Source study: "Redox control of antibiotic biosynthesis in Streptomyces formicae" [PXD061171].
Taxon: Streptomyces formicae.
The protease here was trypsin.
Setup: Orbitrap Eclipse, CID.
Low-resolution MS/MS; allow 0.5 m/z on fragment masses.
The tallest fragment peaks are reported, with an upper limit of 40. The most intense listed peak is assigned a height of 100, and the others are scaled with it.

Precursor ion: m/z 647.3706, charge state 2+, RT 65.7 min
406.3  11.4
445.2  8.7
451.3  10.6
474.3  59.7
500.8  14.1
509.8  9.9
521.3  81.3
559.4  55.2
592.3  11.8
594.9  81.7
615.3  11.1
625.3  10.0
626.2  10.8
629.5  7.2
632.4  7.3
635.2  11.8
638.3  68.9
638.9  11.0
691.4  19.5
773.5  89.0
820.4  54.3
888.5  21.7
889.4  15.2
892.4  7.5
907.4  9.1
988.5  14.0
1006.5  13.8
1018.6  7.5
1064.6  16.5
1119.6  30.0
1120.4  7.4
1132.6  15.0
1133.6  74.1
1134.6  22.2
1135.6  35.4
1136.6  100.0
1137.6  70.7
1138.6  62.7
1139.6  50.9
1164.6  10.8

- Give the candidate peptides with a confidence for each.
  [+304.2071]-TDAVESVLR 0.99

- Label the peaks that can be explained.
  406.3 → b1
445.2 → y8++
474.3 → y4
521.3 → b2
592.3 → b3
638.3 → precursor-H2O++
691.4 → b4
773.5 → y7
820.4 → b5
888.5 → y8
907.4 → b6
988.5 → b7-H2O
1006.5 → b7
1119.6 → b8

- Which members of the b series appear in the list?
  b1, b2, b3, b4, b5, b6, b7 and b8.

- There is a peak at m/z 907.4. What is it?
  m/z 907.4 = b6; the first 6 residues (TDAVES), charge 1+.

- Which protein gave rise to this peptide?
  UDP-N-acetylmuramoyl-L-alanyl-D-glutamate--2,6-diaminopimelate ligase (murE, A0ABY3WSN6), residues 372 to 380.